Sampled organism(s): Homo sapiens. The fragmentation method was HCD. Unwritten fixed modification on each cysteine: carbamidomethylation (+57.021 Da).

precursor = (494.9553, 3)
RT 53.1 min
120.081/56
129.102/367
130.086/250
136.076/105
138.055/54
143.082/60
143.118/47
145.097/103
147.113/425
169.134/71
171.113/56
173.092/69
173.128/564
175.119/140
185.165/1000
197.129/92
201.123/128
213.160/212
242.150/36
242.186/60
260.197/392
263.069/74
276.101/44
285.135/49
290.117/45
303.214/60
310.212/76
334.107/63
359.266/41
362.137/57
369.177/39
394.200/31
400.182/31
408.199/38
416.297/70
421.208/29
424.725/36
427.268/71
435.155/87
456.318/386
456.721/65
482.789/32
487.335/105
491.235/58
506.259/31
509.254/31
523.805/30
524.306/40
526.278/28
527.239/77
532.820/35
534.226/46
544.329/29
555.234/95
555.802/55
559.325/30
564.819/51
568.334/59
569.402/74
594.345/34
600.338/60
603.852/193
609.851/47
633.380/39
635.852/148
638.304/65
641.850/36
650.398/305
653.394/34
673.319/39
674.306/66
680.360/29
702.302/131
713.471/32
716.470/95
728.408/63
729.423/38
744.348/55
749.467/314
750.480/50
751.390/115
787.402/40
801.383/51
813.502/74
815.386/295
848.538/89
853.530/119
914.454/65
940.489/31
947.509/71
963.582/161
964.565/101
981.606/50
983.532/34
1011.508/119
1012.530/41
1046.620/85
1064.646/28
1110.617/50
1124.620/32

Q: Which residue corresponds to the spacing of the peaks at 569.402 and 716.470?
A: The distance between the peaks is 147.068, which fits the residue mass of phenylalanine (F), 147.068.

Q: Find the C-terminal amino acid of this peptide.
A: Lysine, K.

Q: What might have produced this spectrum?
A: LVAAM(+15.99)QHFLPVLK
Confidence: 99%

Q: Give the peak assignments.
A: 120.081 F immonium; 129.102 y(1)-18; 130.086 y(1)-17; 147.113 y(1); 185.165 a(2); 213.160 b(2); 242.150 internal-VAA; 242.186 y(2)-18; 260.197 y(2); 290.117 internal-AAM(+15.99); 310.212 internal-LPV; 359.266 y(3); 427.268 y(7)^2; 456.318 y(4); 482.789 y(8)-17^2; 526.278 internal-QHFL; 532.820 y(9)-64^2; 564.819 y(9)^2; 568.334 y(10)-64^2; 569.402 y(5); 600.338 y(10)^2; 603.852 y(11)-64^2; 635.852 y(11)^2; 716.470 y(6); 853.530 y(7); 914.454 b(8); 964.565 y(8)-17